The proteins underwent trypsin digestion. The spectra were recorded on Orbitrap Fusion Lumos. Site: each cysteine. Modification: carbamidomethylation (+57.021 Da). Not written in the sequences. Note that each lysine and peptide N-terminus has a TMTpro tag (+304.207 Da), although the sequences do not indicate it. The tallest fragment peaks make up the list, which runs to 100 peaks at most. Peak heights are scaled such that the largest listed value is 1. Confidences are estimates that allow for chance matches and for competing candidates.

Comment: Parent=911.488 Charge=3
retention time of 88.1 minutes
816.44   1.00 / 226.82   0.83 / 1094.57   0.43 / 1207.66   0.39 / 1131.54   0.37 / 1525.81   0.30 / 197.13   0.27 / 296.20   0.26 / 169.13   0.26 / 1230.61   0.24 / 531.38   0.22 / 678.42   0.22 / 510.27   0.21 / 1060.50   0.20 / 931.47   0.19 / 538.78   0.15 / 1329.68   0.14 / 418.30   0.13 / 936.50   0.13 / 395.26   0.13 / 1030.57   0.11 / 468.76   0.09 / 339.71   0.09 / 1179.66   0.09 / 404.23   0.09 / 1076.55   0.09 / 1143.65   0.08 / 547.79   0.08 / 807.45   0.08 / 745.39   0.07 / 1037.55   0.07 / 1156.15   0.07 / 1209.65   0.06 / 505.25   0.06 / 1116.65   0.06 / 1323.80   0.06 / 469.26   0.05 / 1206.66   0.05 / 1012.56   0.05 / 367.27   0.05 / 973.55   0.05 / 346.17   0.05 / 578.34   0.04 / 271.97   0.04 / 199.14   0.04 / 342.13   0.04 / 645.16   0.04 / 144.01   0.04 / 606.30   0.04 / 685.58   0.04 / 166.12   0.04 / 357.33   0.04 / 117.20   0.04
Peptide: LLM[Oxidation]EETGIPVVVAEDPLTCVAR (very high)
Calculated monoisotopic mass: 2731.4461 Da
Intensity explained: 70%
Measured neutral mass: 2731.442 Da
Order not shown by the fragments: P9-V10, P16-L17, C19-R22
Fragment ions:
| m/z | ion |
|---|---|
| 169.13 | int PV-CO |
| 197.13 | int PV |
| 199.14 | int VV |
| 296.20 | int PVV |
| 342.13 | int EDP |
| 395.26 | int PVVV |
| 418.30 | b(1) |
| 505.25 | y(4) |
| 531.38 | b(2) |
| 606.30 | y(5) |
| 678.42 | b(3) |
| 807.45 | b(4) |
| 816.44 | y(7) |
| 931.47 | y(8) |
| 936.50 | b(5) |
| 973.55 | b(6)-CH4SO |
| 1030.57 | b(7)-CH4SO |
| 1037.55 | b(6) |
| 1060.50 | y(9) |
| 1076.55 | b(7)-H2O |
| 1094.57 | b(7) |
| 1131.54 | y(10) |
| 1143.65 | b(8)-CH4SO |
| 1179.66 | a(8) |
| 1207.66 | b(8) |
| 1230.61 | y(11) |
| 1329.68 | y(12) |
| 1525.81 | y(14) |